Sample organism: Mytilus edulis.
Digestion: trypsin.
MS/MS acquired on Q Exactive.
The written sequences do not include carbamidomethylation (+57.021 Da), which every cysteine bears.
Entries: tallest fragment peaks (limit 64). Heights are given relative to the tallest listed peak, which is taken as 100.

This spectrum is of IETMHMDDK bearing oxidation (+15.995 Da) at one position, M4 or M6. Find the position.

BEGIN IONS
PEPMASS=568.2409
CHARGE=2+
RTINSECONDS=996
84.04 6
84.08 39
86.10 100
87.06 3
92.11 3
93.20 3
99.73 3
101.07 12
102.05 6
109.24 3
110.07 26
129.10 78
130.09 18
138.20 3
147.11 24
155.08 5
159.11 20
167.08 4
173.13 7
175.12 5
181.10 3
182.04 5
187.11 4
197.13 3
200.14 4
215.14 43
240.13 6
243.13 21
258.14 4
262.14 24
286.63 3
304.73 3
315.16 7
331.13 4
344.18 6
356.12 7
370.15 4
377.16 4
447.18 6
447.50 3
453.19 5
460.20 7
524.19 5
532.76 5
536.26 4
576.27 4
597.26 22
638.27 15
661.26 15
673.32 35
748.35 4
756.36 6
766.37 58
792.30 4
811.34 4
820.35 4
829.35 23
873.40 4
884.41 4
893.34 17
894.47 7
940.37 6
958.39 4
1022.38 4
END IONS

The position is M6, as in IETMHM(ox)DDK. When tested against y5²⁺ at 331.13, y4 at 524.19 and y5 at 661.26, the placement at M6 holds and the placement at M4 does not.

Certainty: very high, 99%
Peak labels: imm. E-H2O at 84.04, imm. K-NH3 at 84.08, imm. L/I at 86.10, imm. E at 102.05, imm. H at 110.07, y1-H2O at 129.10, y1-NH3 at 130.09, y1 at 147.11, a2 at 215.14, b2 at 243.13, y2 at 262.14, y5²⁺ at 331.13, b3 at 344.18, int(TMH) at 370.15, y3 at 377.16, y7²⁺ at 447.18, y4-CH4SO at 460.20, y4 at 524.19, y5-CH4SO at 597.26, y5 at 661.26, y6 at 792.30, y7-CH4SO at 829.35, y7 at 893.34, y8-CH4SO at 958.39, y8 at 1022.38